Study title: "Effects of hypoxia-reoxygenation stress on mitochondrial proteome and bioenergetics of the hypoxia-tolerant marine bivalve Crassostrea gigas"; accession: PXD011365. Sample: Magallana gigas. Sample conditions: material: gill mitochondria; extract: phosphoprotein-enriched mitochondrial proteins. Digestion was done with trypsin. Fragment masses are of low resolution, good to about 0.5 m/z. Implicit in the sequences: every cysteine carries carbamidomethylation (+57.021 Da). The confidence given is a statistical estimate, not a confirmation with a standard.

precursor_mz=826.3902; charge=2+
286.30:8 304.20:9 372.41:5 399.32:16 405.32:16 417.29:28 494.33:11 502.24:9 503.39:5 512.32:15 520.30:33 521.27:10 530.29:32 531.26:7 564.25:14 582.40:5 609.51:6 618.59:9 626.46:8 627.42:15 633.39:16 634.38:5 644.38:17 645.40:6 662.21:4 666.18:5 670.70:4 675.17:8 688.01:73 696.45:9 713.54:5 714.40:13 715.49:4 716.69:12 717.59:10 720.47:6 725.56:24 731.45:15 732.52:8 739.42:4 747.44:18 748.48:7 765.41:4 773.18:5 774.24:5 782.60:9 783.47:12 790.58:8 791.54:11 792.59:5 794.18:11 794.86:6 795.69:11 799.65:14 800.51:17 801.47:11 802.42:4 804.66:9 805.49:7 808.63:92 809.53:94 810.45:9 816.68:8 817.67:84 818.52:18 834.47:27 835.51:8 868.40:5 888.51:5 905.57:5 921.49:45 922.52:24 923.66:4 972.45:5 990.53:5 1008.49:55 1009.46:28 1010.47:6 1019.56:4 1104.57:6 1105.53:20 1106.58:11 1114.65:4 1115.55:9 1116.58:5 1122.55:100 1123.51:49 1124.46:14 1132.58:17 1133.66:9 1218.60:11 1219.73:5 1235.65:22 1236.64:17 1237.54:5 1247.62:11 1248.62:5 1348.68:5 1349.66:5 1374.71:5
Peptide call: SDTLLNSSSNLDTER
Match confidence: very high, 99%
Modifications: none
Chemical formula: C65H110N20O30
Theoretical neutral mass: 1650.7697 Da
Error: -2.3 ppm
Cleavages seen: 10 of 14
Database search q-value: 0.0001
Identified fragments: y(3) at 405.32; y(4) at 520.30; y(5) at 633.39; y(6) at 747.44; y(7) at 834.47; y(8) at 921.49; y(9) at 1008.49; y(10) at 1122.55; y(11) at 1235.65; y(11)^2+ at 618.59; y(13)^2+ at 725.56; b(4) at 417.29; b(5) at 530.29; b(6) at 644.38; b(7) at 731.45; b(9) at 905.57; b(10) at 1019.56; b(11) at 1132.58; b(12) at 1247.62; y(4)-H2O at 502.24; y(9)-H2O at 990.53; y(10)-NH3 at 1105.53; y(11)-NH3 at 1218.60; b(4)-H2O at 399.32; b(5)-H2O at 512.32; b(6)-H2O at 626.46; b(6)-NH3 at 627.42; b(7)-H2O at 713.54; b(7)-NH3 at 714.40; b(8)-H2O at 800.51; b(9)-NH3 at 888.51; b(11)-H2O at 1114.65; b(11)-NH3 at 1115.55; y(2)-H2O or b(3)-H2O at 286.30; b(3) or y(2) at 304.20; p-H2O^2+ at 817.67; y(4) M+1 at 521.27; b(5) M+1 at 531.26; y(5) M+1 at 634.38; b(6) M+1 at 645.40; b(7)-NH3 M+1 at 715.49; b(7) M+1 at 732.52; y(6) M+1 at 748.48; b(8)-H2O M+1 at 801.47; y(7) M+1 at 835.51; y(8) M+1 at 922.52; y(9) M+1 at 1009.46; y(10)-NH3 M+1 at 1106.58; b(11)-NH3 M+1 at 1116.58; y(10) M+1 at 1123.51; b(11) M+1 at 1133.66; y(11) M+1 at 1236.64; b(12) M+1 at 1248.62